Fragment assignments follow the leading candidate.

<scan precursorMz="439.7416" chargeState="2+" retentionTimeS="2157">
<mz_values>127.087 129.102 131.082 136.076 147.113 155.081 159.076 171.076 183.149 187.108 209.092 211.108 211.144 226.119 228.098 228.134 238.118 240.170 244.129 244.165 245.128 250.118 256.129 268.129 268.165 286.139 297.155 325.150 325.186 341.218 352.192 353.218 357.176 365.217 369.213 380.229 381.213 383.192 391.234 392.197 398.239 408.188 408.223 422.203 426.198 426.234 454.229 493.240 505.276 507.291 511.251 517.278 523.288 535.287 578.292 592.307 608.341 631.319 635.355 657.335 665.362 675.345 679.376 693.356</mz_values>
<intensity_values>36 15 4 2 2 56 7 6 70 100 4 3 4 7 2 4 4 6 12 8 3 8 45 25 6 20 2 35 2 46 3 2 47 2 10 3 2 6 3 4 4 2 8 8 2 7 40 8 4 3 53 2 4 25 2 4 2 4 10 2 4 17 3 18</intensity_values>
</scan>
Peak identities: y1 +K 147.113, y2 +P 244.165, y3 +F 391.234, y5 +PF 635.355, b2 +DK 244.129, y1-H2O 129.102, b2-H2O 226.119
Hits:
* DKPFFPK (90%)
PTMs: none; Theoretical neutral mass: 877.4698 Da; Precursor error: -1.3 ppm; Explained intensity: 7%; Protein's organism: Phaffia rhodozyma; Measured neutral mass: 877.469 Da; Order taken from the database: D1-K2, P3-F4

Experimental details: Origin (species): Phaffia rhodozyma. Experimental condition: strain: CBS 6938; genotype: wild type; material: cells; time: 12 h culture; extract: K-ε-GG ubiquitin remnant peptide enrichment. The protease used was trypsin. MS instrument: Q Exactive HF-X | fragmentation: HCD.